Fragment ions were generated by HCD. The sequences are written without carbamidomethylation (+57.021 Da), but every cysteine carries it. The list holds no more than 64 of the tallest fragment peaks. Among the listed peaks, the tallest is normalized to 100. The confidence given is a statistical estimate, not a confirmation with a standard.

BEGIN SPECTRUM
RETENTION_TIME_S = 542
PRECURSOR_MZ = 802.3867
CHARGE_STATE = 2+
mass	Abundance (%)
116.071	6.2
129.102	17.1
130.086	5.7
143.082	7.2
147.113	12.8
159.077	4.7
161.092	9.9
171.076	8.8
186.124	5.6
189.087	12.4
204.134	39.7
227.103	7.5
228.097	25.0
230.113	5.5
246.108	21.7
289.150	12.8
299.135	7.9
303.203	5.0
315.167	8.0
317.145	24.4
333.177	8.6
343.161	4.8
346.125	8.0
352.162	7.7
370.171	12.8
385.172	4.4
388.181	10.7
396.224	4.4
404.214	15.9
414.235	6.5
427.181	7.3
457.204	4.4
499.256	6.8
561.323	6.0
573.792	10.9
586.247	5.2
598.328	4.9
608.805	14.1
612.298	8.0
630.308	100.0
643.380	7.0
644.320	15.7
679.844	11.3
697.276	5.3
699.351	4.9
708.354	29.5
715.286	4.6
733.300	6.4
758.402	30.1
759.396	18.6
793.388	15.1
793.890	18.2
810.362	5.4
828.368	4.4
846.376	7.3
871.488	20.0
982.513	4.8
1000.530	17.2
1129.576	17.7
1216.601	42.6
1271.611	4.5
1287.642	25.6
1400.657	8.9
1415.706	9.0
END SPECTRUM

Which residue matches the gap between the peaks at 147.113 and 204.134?
The difference is 57.021, which corresponds to glycine (G), residue mass 57.021.

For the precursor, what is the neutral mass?
Result 1602.759 Da; calc: (m/z − 1.00728) × 2.

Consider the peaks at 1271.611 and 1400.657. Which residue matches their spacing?
The match is glutamate (E): gap 129.046, residue mass 129.043.

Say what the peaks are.
- y1, 147.113
- y2, 204.134
- y3, 333.177
- y4, 404.214
- y6, 630.308
- y7, 758.402
- y8, 871.488
- y9, 1000.530
- y10, 1129.576
- y11, 1216.601
- y11++, 608.805
- y12, 1287.642
- y12++, 644.320
- y13++, 679.844
- y14, 1415.706
- y14++, 708.354
- b2, 189.087
- b3, 246.108
- b4, 317.145
- b5, 388.181
- b8, 733.300
- b9, 846.376
- b13, 1271.611
- b14, 1400.657
- y1-H2O, 129.102
- y1-NH3, 130.086
- y2-H2O, 186.124
- y3-H2O, 315.167
- y6-H2O, 612.298
- y9-H2O, 982.513
- y14-H2O++, 699.351
- b2-H2O, 171.076
- b3-H2O, 228.097
- b4-H2O, 299.135
- b5-H2O, 370.171
- b6-H2O, 457.204
- b7-H2O, 586.247
- b8-H2O, 715.286
- b9-H2O, 828.368
- a2, 161.092
- a4, 289.150
- parent-H2O++, 793.388
- int AA, 143.082
- int TG, 159.077
- int PE, 227.103
- int TGA, 230.113
- int SEE, 346.125
- int PEAE, 427.181
- parent-H2O++ iso1, 793.890

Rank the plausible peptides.
STGAASEELKPEAEGK
Estimated probability: 90%

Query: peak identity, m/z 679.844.
It is y13++ at m/z 679.844: the last 13 residues (AASEELKPEAEGK), charge 2+.

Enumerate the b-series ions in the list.
b2, b3, b4, b5, b8, b9, b13 and b14.